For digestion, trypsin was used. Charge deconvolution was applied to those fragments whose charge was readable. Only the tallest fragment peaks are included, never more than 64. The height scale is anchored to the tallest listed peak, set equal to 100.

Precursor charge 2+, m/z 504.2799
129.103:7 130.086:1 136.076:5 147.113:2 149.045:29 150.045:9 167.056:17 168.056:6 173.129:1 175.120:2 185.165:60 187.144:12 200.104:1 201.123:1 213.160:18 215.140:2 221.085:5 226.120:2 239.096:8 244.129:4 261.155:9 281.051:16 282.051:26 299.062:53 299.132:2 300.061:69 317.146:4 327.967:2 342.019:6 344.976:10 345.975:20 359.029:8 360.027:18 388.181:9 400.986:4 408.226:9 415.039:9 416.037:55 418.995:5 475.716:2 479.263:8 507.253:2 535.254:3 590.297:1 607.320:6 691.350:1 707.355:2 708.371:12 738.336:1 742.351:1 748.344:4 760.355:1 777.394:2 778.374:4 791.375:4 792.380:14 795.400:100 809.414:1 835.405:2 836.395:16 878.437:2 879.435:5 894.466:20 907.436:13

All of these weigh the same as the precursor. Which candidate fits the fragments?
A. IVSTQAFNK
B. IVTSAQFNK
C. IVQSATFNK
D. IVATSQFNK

Select A (IVSTQAFNK). Matched b and y ion counts: 9 for A, 7 for B, 6 for C and 6 for D.

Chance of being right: 99%
Matched peaks: 795.400 -> y7, 185.165 -> a2, 894.466 -> y8, 213.160 -> b2, 708.371 -> y6, 261.155 -> y2, 388.181 -> int. STQA, 408.226 -> y3, 479.263 -> y4, 129.103 -> y1-H2O, 607.320 -> y5, 317.146 -> int. STQ, 244.129 -> y2-NH3, 778.374 -> y7-NH3, 777.394 -> y7-H2O, 147.113 -> y1, 130.086 -> y1-NH3, 590.297 -> y5-NH3